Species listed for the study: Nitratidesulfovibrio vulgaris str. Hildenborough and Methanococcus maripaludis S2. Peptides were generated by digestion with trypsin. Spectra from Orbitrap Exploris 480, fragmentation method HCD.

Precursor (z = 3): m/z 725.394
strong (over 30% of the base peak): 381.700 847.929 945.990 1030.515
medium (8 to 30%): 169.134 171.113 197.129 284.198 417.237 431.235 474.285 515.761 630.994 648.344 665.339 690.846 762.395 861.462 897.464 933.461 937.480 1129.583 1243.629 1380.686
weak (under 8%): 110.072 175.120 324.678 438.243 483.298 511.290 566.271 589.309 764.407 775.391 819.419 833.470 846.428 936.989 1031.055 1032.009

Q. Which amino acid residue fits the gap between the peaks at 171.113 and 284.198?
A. Difference 113.085, in line with leucine or isoleucine (L/I) (residue mass 113.084).

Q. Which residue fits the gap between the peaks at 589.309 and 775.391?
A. Spacing 186.082 -> tryptophan (W), residue mass 186.079.

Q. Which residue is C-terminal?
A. That is arginine (R).

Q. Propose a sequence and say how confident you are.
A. LGLPVGSGIHNVPSAWDWLR, 0.99

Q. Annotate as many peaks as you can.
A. 110.07 = H immonium, 169.13 = int(PV-CO), 171.11 = b(2), 175.12 = y(1), 197.13 = int(PV), 284.20 = b(3), 474.29 = y(3), 511.29 = int(PVGSGI), 515.76 = y(8)^2+, 589.31 = y(4), 630.99 = y(17)^3+, 690.85 = y(11)^2+, 775.39 = y(5), 819.42 = y(14)^2+, 846.43 = y(6), 847.93 = y(15)^2+, 897.46 = y(16)^2+, 933.46 = y(7), 936.99 = y(17)-H2O^2+, 937.48 = y(17)-NH3^2+, 945.99 = y(17)^2+, 1030.52 = y(8), 1129.58 = y(9), 1243.63 = y(10), 1380.69 = y(11)